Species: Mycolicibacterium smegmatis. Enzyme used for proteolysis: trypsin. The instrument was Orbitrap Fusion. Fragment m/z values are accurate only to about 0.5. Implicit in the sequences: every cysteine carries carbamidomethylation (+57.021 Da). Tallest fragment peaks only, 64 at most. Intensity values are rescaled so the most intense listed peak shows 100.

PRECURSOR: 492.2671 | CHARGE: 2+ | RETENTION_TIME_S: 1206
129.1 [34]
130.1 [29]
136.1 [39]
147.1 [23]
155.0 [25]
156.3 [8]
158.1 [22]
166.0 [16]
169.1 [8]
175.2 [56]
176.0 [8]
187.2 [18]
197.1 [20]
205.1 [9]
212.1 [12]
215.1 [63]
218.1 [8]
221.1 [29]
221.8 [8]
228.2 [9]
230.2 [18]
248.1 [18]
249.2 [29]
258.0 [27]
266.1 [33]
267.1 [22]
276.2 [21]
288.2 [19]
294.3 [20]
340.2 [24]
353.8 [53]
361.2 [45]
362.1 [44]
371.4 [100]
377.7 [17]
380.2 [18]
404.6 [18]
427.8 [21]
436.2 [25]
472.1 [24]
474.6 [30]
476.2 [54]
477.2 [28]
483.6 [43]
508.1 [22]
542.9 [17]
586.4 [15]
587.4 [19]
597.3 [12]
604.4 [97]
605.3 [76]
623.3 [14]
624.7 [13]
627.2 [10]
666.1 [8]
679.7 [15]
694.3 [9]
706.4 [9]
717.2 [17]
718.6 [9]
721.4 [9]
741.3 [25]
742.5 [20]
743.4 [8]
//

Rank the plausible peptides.
1) EIHQTSIR - very strong, 99%

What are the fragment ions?
y1-NH3 158.1
y1 175.2
a2 215.1
y2 288.2
y6++ 371.4
b3 380.2
y4 476.2
precursor-H2O++ 483.6
b4 508.1
y5 604.4
y6 741.3

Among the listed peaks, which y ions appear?
y1, y2, y4, y5 and y6.

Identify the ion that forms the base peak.
That peak, m/z 371.4, is y6++: the last 6 residues (HQTSIR), charge 2+.